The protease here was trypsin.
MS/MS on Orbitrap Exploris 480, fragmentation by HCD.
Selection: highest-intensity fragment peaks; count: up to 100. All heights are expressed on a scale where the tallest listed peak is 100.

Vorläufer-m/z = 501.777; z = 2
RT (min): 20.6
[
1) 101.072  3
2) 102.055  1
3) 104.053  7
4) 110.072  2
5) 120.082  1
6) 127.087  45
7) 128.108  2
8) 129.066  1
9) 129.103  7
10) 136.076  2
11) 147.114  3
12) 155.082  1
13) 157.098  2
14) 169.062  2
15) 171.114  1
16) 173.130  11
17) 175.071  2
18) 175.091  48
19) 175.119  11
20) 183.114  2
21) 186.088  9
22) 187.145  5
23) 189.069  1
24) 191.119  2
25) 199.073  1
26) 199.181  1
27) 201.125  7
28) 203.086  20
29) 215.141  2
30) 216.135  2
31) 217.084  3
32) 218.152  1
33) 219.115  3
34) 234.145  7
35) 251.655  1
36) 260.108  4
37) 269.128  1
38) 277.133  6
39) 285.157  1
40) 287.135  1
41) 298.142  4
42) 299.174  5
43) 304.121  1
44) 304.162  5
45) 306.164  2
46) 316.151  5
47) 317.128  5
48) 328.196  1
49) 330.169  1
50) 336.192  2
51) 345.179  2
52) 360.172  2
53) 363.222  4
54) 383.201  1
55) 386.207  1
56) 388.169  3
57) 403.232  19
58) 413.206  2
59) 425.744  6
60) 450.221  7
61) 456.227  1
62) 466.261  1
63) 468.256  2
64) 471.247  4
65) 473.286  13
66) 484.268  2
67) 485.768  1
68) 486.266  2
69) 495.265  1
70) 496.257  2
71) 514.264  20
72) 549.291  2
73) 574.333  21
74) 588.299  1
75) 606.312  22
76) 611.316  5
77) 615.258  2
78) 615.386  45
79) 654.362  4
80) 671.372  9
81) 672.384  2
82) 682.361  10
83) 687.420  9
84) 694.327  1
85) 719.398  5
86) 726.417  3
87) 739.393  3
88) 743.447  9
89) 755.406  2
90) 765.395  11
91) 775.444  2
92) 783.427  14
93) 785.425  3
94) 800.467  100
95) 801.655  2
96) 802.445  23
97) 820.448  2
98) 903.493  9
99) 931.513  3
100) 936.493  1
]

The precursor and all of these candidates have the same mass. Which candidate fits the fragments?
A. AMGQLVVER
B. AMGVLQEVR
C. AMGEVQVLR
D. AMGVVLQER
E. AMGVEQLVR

Candidate A, AMGQLVVER. b and y ions with a match: 12 for A, 8 for B, 7 for C, 8 for D and 7 for E.

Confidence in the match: secure, 99%
Matched peaks: 800.467 is y7; 175.091 is a2; 615.386 is y5; 203.086 is b2; 403.232 is y3; 175.119 is y1; 682.361 is b7-17; 186.088 is internal GQ; 743.447 is y6; 104.053 is Imm-M; 299.174 is internal GQL; 304.162 is y2; 317.128 is internal MGQ; 363.222 is y6-18(2+); 260.108 is b3; 101.072 is Imm-Q; 388.169 is b4; 931.513 is y8; 726.417 is y6-17; 360.172 is a4; 386.207 is y3-17; 189.069 is internal MG; 287.135 is y2-17; 466.261 is y8(2+); 102.055 is Imm-E; 251.655 is y4(2+)
Likely interfering peptide: ERIDPATLGVSESK, 3+, precursor 501.27. Ions: 147.114 is y1; 234.145 is y2; 450.221 is y4; 514.264 is b4; 549.291 is y5; 606.312 is y6; 611.316 is b5; 719.398 is y7; 820.448 is y8